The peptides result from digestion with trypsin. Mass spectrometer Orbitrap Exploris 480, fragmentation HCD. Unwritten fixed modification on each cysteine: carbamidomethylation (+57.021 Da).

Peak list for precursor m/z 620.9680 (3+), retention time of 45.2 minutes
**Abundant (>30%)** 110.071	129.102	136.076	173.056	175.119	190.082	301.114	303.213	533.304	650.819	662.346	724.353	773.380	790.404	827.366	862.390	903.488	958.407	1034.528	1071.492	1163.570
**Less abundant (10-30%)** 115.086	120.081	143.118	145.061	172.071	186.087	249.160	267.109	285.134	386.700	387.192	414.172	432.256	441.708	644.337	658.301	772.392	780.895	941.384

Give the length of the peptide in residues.
Peptide length = 15 residues.

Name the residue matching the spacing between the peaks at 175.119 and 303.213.
Between the peaks lies a gap of 128.094, matching lysine (K), for which the residue mass is 128.095.

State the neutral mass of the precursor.
Subtract 1.00728 from the m/z and multiply the result by 3: 1859.882 Da.

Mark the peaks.
175.119 (y1), 303.213 (y2), 432.256 (y3), 533.304 (y4), 662.346 (y5), 790.404 (y6), 903.488 (y7), 1034.528 (y8), 1163.570 (y9), 650.819 (y10++), 724.353 (y11++), 780.895 (y12++), 173.056 (b2), 301.114 (b3), 827.366 (b7), 958.407 (b8), 1071.492 (b9), 644.337 (y5-H2O), 772.392 (y6-H2O), 773.380 (y6-NH3), 386.700 (y6-H2O++), 387.192 (y6-NH3++), 941.384 (b8-NH3), 145.061 (a2), 186.087 (internal GQ), 267.109 (internal HE), 285.134 (internal FH), 110.071 (imm(H)), 120.081 (imm(F))

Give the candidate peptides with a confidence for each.
DGQLFHEMIQETEKR
How sure: 99%
Competing matches: none

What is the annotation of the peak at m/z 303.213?
m/z 303.213: y2, the last 2 residues (KR), charge 1+.

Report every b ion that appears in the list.
b2, b3, b7, b8 and b9.

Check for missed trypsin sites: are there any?
Yes; the enzyme missed 1, after K14.

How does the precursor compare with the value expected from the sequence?
Computed m/z 620.9685, giving -0.8 ppm error.